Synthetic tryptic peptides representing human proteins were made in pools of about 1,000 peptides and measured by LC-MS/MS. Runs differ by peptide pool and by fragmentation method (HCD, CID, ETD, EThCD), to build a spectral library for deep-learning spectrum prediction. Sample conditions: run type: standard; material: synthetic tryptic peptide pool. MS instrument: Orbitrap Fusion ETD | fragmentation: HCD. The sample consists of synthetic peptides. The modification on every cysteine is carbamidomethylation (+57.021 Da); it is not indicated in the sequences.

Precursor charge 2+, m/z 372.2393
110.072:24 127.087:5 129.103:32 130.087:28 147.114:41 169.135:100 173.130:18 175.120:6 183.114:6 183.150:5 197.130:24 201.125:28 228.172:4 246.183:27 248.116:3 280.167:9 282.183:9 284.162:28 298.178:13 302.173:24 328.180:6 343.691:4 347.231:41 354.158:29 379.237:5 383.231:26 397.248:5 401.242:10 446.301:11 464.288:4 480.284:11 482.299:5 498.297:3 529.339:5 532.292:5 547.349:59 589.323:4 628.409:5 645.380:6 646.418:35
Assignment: PVTVTVK, probability 99%
PTMs: none; Monoisotopic mass: 742.4589 Da; Precursor mass error: +6.9 ppm; Bond coverage: 6 of 6; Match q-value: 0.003; Neutral mass: 742.464 Da; Residues the ladder does not order: none
Matched peaks:
y1-H2O 129.10
y1-NH3 130.09
y1 147.11
a2 169.14
int(VT-CO) 173.13
int(VT-H2O) 183.11
b2 197.13
int(VT) 201.13
y2-H2O 228.17
y2 246.18
b3-H2O 280.17
int(TVT-H2O) 284.16
b3 298.18
int(TVT) 302.17
y3 347.23
b4-H2O 379.24
b4 397.25
int(VTVT) 401.24
y4 446.30
b5-H2O 480.28
b5 498.30
y5-H2O 529.34
y5 547.35
y6-H2O 628.41
y6 646.42